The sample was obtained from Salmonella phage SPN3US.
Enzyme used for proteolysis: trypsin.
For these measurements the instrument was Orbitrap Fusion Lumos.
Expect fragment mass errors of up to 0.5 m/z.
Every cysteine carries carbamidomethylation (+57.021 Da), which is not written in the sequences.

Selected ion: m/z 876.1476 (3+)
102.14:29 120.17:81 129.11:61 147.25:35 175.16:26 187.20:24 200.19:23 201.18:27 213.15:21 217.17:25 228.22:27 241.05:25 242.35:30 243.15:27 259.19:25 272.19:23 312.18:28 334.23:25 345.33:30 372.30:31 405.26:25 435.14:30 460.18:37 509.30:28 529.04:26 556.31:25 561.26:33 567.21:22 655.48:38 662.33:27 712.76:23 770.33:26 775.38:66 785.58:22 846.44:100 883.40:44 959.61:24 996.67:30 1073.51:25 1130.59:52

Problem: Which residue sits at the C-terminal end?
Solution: The residue is lysine (K).

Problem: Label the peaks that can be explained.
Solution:
mz,ion
147.25,y1 +K
345.33,y3 +VV
460.18,y4 +D
561.26,y5 +T
775.38,y7 +TL
846.44,y8 +A
959.61,y9 +L
1073.51,y10 +N
1130.59,y11 +G
556.31,b5
770.33,b7 +VD
883.40,b8 +L
996.67,b9 +L
129.11,y1-H2O
228.22,y2-H2O

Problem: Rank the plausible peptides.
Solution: LKANEVDLLEEELGNLATLTDVVK - 0.99

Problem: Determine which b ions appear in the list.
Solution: b5, b7, b8 and b9.

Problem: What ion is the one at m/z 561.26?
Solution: The peak at m/z 561.26 belongs to y5, i.e. the last 5 residues (TDVVK), charge 1+.